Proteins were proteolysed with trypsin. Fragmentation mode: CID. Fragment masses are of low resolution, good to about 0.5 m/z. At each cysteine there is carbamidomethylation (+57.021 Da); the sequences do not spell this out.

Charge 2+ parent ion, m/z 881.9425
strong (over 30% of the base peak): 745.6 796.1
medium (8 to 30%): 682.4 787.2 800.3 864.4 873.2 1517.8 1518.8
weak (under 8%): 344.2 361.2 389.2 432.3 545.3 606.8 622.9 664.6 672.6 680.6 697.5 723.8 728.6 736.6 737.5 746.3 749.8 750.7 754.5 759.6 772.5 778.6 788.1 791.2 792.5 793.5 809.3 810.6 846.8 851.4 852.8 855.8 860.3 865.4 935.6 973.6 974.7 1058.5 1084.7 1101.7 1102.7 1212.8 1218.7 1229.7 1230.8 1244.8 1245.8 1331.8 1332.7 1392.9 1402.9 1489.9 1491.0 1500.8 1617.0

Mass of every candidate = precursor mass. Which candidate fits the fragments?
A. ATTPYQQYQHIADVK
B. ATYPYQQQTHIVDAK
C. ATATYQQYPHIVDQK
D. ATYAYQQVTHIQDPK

A fits best. Ion types: b and y; matched: 20 for A, 10 for B, 4 for C and 5 for D.

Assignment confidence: firm
Peak annotations:
y_12(2+): 745.6
y_13(2+): 796.1
y_13-18(2+): 787.2
b_13: 1517.8
y_6: 682.4
b_13 M+1: 1518.8
b_14-18(2+) or b_14-17(2+): 800.3
precursor-18(2+): 873.2
y_9: 1101.7
y_8: 973.6
y_12: 1489.9
b_11: 1331.8
y_10: 1229.7
y_9 M+1: 1102.7
y_4: 432.3
y_12 M+1: 1491.0
y_7: 810.6
b_11 M+1: 1332.7
b_12: 1402.9
y_8 M+1: 974.7
b_14: 1617.0
y_10-17: 1212.8
b_13-17: 1500.8
y_5: 545.3
b_10: 1218.7
y_10 M+1: 1230.8
y_7-17: 793.5
y_7-18: 792.5
y_11: 1392.9
y_3: 361.2
y_6-18: 664.6
y_9-17: 1084.7
b_8-18: 935.6
y_3-17: 344.2
b_7-18: 772.5